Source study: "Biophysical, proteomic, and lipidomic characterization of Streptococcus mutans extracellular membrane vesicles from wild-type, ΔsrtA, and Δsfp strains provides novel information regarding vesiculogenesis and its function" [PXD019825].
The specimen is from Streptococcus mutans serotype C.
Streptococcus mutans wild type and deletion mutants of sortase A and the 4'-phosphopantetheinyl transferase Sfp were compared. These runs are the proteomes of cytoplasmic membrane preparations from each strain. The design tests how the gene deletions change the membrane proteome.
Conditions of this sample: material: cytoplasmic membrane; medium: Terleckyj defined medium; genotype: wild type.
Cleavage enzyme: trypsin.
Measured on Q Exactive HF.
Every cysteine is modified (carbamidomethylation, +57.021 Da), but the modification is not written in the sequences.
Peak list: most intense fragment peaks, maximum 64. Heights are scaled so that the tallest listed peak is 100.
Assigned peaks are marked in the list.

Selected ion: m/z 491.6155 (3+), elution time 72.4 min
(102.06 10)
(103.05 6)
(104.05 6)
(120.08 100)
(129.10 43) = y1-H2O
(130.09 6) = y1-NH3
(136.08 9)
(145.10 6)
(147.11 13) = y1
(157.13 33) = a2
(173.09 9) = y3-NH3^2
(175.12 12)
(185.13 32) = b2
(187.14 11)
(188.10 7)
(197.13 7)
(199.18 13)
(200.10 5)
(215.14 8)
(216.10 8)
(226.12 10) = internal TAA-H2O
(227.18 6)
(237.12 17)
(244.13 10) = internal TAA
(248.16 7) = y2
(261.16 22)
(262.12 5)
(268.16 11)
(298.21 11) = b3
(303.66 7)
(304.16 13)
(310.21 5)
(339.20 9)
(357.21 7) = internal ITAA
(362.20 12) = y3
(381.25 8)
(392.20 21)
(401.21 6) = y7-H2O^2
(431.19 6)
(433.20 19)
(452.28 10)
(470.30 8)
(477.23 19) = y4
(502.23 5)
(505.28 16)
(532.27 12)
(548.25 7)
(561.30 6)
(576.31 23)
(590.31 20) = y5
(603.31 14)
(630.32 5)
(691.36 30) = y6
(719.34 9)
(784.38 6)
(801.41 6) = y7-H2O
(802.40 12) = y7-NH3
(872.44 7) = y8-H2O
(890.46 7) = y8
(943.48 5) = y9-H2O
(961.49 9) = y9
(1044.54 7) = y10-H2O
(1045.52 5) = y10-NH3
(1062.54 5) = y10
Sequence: LAIITAAQTLDNTK - 0.99
Formula: C64H113N17O22
Calculated mass: 1471.8246 Da
Matched intensity: 41%
Cleavages seen: 11 of 13
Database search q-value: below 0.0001
Observed mass: 1471.825 Da